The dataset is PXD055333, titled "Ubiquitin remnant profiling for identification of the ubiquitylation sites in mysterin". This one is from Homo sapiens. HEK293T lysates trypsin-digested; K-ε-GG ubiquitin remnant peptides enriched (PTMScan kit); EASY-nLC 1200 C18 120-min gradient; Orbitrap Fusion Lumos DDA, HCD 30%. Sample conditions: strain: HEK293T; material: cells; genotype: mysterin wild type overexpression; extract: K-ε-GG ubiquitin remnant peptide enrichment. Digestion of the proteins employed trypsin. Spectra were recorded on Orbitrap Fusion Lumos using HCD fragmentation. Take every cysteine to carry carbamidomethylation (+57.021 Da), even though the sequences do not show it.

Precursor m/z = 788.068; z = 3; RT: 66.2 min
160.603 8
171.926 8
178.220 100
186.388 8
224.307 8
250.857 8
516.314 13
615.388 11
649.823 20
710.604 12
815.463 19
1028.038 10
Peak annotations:
y5: 516.31
y6: 615.39
y8: 815.46
Proposed peptide: YQQDQIVK[GG]EDSVEAVGAQLK
Confidence in the match: 60%